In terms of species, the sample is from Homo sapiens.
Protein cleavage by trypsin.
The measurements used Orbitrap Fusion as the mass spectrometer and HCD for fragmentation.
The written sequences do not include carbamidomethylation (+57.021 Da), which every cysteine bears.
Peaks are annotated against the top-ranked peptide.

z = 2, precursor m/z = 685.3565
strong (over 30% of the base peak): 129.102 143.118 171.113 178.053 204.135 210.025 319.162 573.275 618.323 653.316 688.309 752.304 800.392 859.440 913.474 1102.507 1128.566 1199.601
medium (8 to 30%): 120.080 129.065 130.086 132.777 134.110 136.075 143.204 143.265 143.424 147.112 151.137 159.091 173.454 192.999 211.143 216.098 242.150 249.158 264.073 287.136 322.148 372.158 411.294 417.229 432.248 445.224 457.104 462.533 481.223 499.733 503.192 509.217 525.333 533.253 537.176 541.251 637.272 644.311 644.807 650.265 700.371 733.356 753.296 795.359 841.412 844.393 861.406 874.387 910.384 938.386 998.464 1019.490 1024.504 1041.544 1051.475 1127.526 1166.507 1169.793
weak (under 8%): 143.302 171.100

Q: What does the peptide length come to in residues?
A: Its length is 12 residues.

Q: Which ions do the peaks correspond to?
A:
151.14,y1
411.29,y3
525.33,y4
800.39,y6
913.47,y7
1041.54,y8
1128.57,y9
1199.60,y10
171.11,b2
242.15,b3
134.11,y1-NH3
1024.50,y8-NH3
143.12,a2
287.14,internal ASQ
503.19,internal LDCN
537.18,internal DCNF
120.08,F immonium

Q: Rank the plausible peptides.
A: AVASQLDCNFLK[Label:2H(4)] - 99%

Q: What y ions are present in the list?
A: y1, y3, y4, y6, y7, y8, y9 and y10.

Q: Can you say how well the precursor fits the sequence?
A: Error in ppm: -1.8 (calculated m/z 685.3577).

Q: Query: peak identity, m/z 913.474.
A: m/z: 913.474 | Ion: y7 | Description: the last 7 residues (LDCNFLK), charge 1+

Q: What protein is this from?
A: 26S proteasome regulatory subunit 10B (PSMC6, P62333), residues 186 to 197.